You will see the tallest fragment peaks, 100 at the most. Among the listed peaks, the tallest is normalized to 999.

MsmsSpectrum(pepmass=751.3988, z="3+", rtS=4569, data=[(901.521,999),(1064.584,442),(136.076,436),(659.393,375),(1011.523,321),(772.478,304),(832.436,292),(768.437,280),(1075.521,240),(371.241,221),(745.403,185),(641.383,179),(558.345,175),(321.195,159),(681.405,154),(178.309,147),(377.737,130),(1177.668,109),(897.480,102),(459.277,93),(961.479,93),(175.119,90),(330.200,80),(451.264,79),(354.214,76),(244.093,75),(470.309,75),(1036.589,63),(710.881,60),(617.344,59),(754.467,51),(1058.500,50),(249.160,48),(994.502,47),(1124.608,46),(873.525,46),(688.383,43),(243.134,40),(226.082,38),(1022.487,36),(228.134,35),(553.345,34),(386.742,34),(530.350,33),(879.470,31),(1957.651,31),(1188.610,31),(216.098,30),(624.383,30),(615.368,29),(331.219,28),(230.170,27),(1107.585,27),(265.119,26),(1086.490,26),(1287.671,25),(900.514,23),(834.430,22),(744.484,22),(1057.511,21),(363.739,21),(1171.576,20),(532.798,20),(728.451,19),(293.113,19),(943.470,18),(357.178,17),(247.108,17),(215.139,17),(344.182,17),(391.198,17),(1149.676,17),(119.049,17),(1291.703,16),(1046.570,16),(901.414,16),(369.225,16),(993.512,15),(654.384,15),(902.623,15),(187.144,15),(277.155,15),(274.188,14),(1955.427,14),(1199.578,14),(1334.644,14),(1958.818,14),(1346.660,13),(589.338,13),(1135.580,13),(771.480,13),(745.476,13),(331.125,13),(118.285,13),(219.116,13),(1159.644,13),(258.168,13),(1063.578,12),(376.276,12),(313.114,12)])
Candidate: (+229.16)-TQVTIEYINESGAM(+15.99)VPVR, 0.99
Calculated mass: 2251.1721 Da
Precursor error: +1.1 ppm
Intensity explained: 83%
Bond coverage: 17 of 17
From protein: S-adenosylmethionine synthase 4 (METK4, Q9LUT2)
Position in protein: 170-187
Organism: Arabidopsis thaliana
Neutral mass: 2251.175 Da
Order not shown by the fragments: none
Fragment annotation: 175.119 is y1, 274.188 is y2, 371.241 is y3, 470.309 is y4, 617.344 is y5, 688.383 is y6, 745.403 is y7, 832.436 is y8, 961.479 is y9, 1075.521 is y10, 1188.610 is y11, 331.219 is b1, 459.277 is b2, 558.345 is b3, 659.393 is b4, 772.478 is b5, 901.521 is b6, 1064.584 is b7, 1177.668 is b8, 1291.703 is b9, 354.214 is y3-NH3, 553.345 is y5-CH4SO, 624.383 is y6-CH4SO, 681.405 is y7-CH4SO, 768.437 is y8-CH4SO, 897.480 is y9-CH4SO, 943.470 is y9-H2O, 1011.523 is y10-CH4SO, 1057.511 is y10-H2O, 1058.500 is y10-NH3, 1124.608 is y11-CH4SO, 1171.576 is y11-NH3, 1287.671 is y12-CH4SO, 1334.644 is y12-NH3, 641.383 is b4-H2O, 754.467 is b5-H2O, 1046.570 is b7-H2O, 530.350 is a3, 744.484 is a5, 873.525 is a6, 1036.589 is a7, 1149.676 is a8, 187.144 is internal TI-CO, 215.139 is internal TI, 216.098 is internal SGA, 226.082 is internal NE-H2O, 228.134 is internal QV, 243.134 is internal IE, 244.093 is internal NE, 249.160 is internal YI-CO, 265.119 is internal EY-CO, 277.155 is internal YI, 293.113 is internal EY, 313.114 is internal NES-H2O, 331.125 is internal NES, 344.182 is internal TIE, 357.178 is internal INE, 391.198 is internal YIN, 136.076 is imm(Y), 230.170 is intact tag

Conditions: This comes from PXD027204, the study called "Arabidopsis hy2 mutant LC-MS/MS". This sample is of Arabidopsis thaliana origin. Recorded for this sample: strain: Col-4; material: seedlings; genotype: wild type; medium: half-strength Murashige and Skoog, 1% sucrose, agar; fraction: 5. Digest: trypsin. Mass spectrometer Orbitrap Fusion Lumos, fragmentation HCD.